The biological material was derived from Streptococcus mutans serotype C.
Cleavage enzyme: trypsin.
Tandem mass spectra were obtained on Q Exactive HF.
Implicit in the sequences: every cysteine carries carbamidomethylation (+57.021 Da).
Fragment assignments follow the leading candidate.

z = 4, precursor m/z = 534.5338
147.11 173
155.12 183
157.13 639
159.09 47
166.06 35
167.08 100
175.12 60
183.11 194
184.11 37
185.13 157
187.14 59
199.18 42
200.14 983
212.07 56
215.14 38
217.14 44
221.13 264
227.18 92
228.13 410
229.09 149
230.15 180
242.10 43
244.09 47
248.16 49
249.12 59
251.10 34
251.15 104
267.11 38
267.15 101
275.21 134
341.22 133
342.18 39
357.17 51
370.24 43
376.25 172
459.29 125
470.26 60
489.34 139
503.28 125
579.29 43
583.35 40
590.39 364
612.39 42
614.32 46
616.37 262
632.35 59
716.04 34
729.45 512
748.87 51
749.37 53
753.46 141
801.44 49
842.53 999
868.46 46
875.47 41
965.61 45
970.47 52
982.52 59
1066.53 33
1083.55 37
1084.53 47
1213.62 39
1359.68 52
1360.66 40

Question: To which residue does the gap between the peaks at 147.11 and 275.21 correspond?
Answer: The distance between the peaks is 128.10, which fits the residue mass of lysine (K), 128.09.

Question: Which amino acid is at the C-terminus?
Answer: Residue: lysine (K).

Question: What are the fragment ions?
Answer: y1 +K 147.11, y2 +K 275.21, y3 +T 376.25, y4 +L 489.34, y5 +T 590.39, y6 +Y 753.46, y8 +ND 982.52, y11 +EFT 1359.68, y12++ +H 748.87, b2 +AL 185.13, y9-NH3 1066.53, y10-NH3 1213.62, a2 157.13, internal LNN 342.18

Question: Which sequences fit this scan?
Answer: ALNNLLHEFTNDYTLTKK [0.99]
Probable second peptide in the scan: NIILLDQLK (2+), giving b2 228.13, b3 341.22, y4 503.28, y5 616.37, y6 729.45, y7 842.53